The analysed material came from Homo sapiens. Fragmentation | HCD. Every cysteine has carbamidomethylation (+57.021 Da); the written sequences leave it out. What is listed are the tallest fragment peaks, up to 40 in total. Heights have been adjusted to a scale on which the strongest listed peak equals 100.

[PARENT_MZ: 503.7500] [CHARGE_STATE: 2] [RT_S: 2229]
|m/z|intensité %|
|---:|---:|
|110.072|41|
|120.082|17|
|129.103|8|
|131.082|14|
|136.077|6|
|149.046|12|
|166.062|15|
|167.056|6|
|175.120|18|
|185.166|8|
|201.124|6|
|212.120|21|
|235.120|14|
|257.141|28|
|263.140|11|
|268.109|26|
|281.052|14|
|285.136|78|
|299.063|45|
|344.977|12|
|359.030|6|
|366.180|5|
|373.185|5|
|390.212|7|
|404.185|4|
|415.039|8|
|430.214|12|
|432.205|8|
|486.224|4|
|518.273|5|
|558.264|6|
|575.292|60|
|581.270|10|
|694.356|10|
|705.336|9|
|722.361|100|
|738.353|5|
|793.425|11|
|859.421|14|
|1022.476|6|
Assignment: FHFGQTNR (prob. 99%)
Calculated monoisotopic mass: 1005.4781 Da | Mass error: +7.3 ppm | Backbone bonds with an ion: 6 of 7 | Protein match: Elongation factor 1-gamma (EEF1G, P26641) | Organism: Homo sapiens | Observed mass: 1005.485 Da
Annotation:
110.072  Imm-H
120.082  Imm-F
175.120  y1
257.141  a2
285.136  b2
373.185  y3-NH3
390.212  y3
430.214  y7^2
432.205  b3
518.273  y4
558.264  y5-NH3
575.292  y5
705.336  y6-NH3
722.361  y6
859.421  y7